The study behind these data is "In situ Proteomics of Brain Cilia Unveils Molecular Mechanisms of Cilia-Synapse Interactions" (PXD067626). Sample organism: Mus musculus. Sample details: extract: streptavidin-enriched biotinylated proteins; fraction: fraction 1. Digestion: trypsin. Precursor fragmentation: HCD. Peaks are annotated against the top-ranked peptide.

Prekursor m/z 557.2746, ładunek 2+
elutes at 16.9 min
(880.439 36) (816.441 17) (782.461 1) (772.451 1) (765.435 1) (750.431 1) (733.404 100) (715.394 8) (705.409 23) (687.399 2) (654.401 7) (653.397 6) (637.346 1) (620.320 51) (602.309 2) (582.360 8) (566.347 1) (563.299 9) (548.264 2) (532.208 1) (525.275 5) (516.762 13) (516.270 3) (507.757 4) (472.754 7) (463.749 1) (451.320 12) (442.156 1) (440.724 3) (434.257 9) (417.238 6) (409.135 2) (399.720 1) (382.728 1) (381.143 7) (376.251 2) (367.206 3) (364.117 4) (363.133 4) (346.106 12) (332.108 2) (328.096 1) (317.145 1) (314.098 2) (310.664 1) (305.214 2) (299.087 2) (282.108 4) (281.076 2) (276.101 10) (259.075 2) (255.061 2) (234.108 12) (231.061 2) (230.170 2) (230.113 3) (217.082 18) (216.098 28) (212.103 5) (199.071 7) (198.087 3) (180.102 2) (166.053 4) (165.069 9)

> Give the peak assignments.
234.11 y2, 381.14 y3, 434.26 b1, 563.30 b2, 620.32 b3, 733.40 b4, 880.44 b5, 216.10 y2-H2O, 217.08 y2-NH3, 317.15 y3-CH4SO, 363.13 y3-H2O, 364.12 y3-NH3, 602.31 b3-H2O, 715.39 b4-H2O, 816.44 b5-CH4SO, 705.41 a4, 525.28 parent-CH4SO 2+, 548.26 parent-H2O 2+, 276.10 int. M(+15.99)Q, 305.21 tag ion

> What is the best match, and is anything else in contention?
(+304.21)-EEGLM(+15.99)QS, 98%

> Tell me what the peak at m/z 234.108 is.
Peak at m/z 234.108, assigned y2: the last 2 residues (QS), charge 1+.

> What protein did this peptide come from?
Glutamate decarboxylase 2 (Gad2, P48320), residues 411 to 417.

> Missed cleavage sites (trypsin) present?
Zero missed sites.